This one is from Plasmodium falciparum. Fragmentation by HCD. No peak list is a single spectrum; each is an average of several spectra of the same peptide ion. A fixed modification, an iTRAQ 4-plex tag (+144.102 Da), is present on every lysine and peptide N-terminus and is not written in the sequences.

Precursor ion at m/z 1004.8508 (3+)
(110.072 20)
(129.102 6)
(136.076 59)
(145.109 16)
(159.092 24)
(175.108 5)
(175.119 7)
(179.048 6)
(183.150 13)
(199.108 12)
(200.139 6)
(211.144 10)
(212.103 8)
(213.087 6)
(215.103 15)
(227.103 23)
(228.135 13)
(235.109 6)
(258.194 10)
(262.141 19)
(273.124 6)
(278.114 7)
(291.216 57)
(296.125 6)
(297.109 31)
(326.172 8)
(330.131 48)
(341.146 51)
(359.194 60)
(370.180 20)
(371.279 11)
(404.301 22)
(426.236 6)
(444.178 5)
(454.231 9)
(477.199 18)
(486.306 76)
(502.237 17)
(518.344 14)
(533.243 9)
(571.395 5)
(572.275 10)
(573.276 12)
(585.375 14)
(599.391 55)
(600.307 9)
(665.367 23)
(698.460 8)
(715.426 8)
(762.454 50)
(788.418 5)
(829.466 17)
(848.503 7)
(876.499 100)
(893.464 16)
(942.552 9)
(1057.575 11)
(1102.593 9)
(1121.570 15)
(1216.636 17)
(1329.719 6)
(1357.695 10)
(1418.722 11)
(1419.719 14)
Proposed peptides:
1. LIDIYNPENIVYGGWDINNM(ox)NLK, near certain, 99%
PTMs: oxidation on M20
Chemical formula: C131[13C]6H210N32[15N]2O40S
Matched intensity: 62%
Bonds covered: 14 of 22
From protein: Inositol-3-phosphate synthase 1 (INO1, Q8I3Y8)
Location: 148-170
Order not fixed by the main ion series: P7-E8, V11-W15, D16-I17, N18-M20
What each peak is:
876.499 → b6
486.306 → b3
136.076 → Imm-Y
291.216 → y1
599.391 → b4
341.146 → int(NPE)
762.454 → b5
159.092 → Imm-W
227.103 → int(PE)
404.301 → y2
1216.636 → b9
829.466 → y6-CH4SO
893.464 → y6
145.109 → whole tag
1121.570 → y8
518.344 → y3
228.135 → int(NI)
199.108 → int(PE-CO)
1057.575 → y8-CH4SO
371.279 → b2
1357.695 → y11-CH4SO
258.194 → b1
1102.593 → b8
942.552 → y7-CH4SO
454.231 → int(PENI)
212.103 → int(NP)
715.426 → y5-CH4SO
278.114 → int(YN)
848.503 → a6
1329.719 → b10
200.139 → int(NI-CO)
571.395 → a4